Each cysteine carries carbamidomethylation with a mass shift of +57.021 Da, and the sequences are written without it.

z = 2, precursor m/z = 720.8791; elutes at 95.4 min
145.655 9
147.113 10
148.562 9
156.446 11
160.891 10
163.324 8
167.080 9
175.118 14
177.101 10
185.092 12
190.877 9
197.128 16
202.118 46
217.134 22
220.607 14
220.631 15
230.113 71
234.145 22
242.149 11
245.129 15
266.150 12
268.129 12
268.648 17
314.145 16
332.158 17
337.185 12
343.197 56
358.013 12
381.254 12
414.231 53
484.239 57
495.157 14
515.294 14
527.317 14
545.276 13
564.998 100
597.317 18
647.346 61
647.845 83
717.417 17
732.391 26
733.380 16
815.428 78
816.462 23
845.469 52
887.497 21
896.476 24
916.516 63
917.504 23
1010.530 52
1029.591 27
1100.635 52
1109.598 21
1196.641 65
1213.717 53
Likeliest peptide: FPSVNWLISYSK
Confidence: secure
Formula: C70H101N15O18
Monoisotopic mass: 1439.7449 Da
Organism: Homo sapiens
Order not shown by the fragments: W6-L7, S9-Y10
Assigned peaks: y1 147.113; a2 217.134; y2 234.145; b2 245.129; b3-H2O 314.145; b3 332.158; y4 484.239; b5 545.276; y5 597.317; y11^2 647.346; y11^2+i 647.845; y7 896.476; y8 1010.530; y9 1109.598; y10 1196.641

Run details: Taxonomy: Homo sapiens. Experimental condition: strain: NB4; material: cells; medium: RPMI-1640; method: label-free nanoLC-MS/MS, Q Exactive, Top10 HCD. Peptide fragmentation: HCD.